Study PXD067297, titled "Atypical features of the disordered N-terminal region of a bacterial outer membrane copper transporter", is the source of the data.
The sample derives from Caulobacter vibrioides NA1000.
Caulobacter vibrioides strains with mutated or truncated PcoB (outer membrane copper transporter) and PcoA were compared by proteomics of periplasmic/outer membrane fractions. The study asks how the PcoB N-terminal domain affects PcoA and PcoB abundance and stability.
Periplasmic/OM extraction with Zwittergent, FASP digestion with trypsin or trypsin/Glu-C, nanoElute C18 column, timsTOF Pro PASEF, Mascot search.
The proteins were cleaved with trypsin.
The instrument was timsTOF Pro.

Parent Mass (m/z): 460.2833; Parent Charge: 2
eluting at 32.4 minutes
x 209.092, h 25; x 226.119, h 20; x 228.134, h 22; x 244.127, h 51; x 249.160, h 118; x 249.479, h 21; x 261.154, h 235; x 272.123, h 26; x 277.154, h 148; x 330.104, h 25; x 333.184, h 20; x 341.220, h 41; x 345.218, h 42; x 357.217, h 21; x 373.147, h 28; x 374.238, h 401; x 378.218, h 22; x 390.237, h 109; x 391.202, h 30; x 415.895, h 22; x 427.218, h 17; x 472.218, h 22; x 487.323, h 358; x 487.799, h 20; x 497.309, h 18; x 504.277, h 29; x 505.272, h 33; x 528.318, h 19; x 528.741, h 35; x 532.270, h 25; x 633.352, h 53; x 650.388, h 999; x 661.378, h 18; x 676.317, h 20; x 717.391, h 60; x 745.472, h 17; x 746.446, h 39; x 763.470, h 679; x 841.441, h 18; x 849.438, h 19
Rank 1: GVIYIINK (firm)
Modified residues: none
Elemental formula: C44H74N10O11
Monoisotopic mass: 918.5539 Da
Precursor error: -2.0 ppm
Cleavages seen: 5 of 7
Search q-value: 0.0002
Protein: Large ribosomal subunit protein bL36 (rpmJ, B8H4S1)
Position in protein: 24-31
Taxon: Caulobacter vibrioides
Order taken from the database: G1-V2, N7-K8
Matched peaks:
228.134 internal IN
244.127 y2-NH3
249.160 internal IY-CO
261.154 y2
277.154 internal IY
341.220 internal IIN
357.217 y3-NH3
374.238 y3
390.237 internal IYI
487.323 y4
504.277 internal YIIN
528.318 b5-H2O
633.352 y5-NH3
650.388 y5
746.446 y6-NH3
763.470 y6